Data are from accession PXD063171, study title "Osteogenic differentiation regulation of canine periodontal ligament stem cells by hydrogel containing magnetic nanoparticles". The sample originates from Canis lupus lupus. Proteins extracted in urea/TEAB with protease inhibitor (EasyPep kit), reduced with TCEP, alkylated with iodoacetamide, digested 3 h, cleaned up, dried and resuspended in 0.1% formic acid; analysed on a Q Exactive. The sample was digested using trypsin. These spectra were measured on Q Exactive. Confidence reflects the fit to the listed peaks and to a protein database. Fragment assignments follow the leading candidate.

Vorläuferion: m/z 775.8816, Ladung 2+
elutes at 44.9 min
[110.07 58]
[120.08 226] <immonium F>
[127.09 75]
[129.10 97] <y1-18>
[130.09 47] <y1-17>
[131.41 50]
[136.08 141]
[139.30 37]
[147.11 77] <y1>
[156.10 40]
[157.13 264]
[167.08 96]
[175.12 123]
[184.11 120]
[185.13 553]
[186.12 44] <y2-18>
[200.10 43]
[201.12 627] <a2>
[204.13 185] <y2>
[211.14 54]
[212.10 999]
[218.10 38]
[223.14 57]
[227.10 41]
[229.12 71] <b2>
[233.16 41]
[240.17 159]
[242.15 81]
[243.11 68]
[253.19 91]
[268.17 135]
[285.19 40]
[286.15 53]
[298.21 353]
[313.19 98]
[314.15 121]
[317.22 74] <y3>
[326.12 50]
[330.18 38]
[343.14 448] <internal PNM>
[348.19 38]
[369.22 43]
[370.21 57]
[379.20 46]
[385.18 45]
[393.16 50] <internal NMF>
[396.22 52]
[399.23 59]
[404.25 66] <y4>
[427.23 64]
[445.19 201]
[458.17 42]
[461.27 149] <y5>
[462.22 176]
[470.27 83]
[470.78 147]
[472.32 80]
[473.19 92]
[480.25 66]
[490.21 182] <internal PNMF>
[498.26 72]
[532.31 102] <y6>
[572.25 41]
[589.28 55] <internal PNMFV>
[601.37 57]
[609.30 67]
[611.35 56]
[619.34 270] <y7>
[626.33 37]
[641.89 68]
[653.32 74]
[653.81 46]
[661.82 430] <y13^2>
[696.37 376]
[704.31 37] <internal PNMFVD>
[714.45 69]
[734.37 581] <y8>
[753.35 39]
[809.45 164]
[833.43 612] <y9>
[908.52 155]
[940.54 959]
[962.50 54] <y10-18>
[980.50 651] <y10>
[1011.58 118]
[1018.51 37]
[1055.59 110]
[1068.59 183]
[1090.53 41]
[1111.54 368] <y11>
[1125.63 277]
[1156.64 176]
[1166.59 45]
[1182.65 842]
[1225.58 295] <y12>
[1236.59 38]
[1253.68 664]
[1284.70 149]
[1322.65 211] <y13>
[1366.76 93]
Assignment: DIPNMFVDSAGSLGK
Confidence in the match: 0.99
Modifications: none | Monoisotopic mass: 1549.7446 Da | Mass error: +2.6 ppm | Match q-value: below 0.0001 | Precursor neutral mass: 1549.749 Da
Likely interfering peptide: ALIAGGGAPEIELALR (2+), giving y1 175.12, b2 185.13, b3 298.21, y4 472.32, y5 601.37, b8 611.35, y6 714.45, y8 940.54, y9 1011.58, y11 1125.63, y12 1182.65, y13 1253.68, y14 1366.76